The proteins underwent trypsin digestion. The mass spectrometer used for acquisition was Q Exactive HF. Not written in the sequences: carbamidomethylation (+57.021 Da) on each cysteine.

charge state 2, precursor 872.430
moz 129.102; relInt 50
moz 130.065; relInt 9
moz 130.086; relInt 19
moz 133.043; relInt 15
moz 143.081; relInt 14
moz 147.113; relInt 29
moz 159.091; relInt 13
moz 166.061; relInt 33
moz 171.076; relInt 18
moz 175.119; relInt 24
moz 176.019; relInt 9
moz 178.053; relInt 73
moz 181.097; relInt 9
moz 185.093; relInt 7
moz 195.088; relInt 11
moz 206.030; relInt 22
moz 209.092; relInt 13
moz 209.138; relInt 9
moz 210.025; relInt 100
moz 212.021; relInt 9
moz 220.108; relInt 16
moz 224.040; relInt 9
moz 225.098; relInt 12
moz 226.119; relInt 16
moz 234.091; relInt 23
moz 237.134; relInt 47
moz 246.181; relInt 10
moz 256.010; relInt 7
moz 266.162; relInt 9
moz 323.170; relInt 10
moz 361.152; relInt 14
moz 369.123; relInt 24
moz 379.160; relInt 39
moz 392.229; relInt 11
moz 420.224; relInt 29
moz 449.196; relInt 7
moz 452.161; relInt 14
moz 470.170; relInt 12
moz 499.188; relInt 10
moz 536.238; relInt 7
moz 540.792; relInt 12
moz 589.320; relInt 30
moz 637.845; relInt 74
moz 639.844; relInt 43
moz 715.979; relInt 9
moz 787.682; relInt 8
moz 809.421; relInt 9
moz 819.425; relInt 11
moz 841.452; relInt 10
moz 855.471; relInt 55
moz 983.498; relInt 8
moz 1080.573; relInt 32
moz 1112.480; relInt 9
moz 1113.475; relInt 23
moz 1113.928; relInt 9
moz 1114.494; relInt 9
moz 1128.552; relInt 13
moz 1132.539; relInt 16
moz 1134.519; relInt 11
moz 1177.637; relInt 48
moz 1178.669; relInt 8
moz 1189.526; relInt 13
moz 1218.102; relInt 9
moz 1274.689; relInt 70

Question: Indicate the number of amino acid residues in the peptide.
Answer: Residues: 15.

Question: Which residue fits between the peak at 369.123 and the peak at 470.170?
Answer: Here the gap is 101.047, a match for threonine (T) with its residue mass of 101.048.

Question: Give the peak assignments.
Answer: 147.113 -> y1; 246.181 -> y2; 855.471 -> y7; 1080.573 -> y9; 540.792 -> y9^2; 1177.637 -> y10; 589.320 -> y10^2; 1274.689 -> y11; 637.845 -> y11^2; 209.092 -> b2; 369.123 -> b3; 470.170 -> b4; 1114.494 -> b10; 129.102 -> y1-H2O; 130.086 -> y1-NH3; 452.161 -> b4-H2O; 181.097 -> a2; 323.170 -> int PPQ; 420.224 -> int PPPQ; 133.043 -> immonium C(cam)

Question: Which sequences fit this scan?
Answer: [-17.0265]-QPCTPPPQPQQQQVK
Match probability: 99%

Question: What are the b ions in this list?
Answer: b2, b3, b4 and b10.